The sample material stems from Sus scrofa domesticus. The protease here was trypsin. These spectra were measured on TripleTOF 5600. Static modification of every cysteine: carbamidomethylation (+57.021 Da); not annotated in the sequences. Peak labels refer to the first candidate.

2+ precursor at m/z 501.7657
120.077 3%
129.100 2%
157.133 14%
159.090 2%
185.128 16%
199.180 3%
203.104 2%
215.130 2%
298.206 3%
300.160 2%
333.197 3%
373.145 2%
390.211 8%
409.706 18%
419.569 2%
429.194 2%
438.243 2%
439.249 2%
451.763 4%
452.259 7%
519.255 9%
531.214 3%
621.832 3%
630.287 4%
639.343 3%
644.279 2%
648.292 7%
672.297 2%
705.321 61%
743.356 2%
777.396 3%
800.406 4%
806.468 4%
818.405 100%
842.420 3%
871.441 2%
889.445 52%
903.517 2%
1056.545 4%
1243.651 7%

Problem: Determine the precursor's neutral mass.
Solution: 1001.517 Da, calculated as (m/z − 1.00728) × 2.

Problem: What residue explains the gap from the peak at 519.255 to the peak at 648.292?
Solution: Taking the difference yields 129.037, in agreement with glutamate (E), residue mass 129.043.

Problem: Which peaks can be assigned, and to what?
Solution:
333.197 → y2 +WK
390.211 → y3 +G
519.255 → y4 +E
648.292 → y5 +E
705.321 → y6 +G
818.405 → y7 +L
409.706 → y7^2+
889.445 → y8 +A
185.128 → b2 +LA
630.287 → y5-H2O
800.406 → y7-H2O
871.441 → y8-H2O
157.133 → a2
159.090 → Imm-W

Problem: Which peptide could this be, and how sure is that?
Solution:
#1 LALGEEGWK, 99%

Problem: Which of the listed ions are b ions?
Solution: b2.

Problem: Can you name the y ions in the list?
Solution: y2, y3, y4, y5, y6, y7 and y8.

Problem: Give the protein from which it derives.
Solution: Ciliary microtubule inner protein 2A-C-like domain-containing protein (A0A8D0M0Z0), residues 157 to 165 (not unique: other genes encoding it, 3).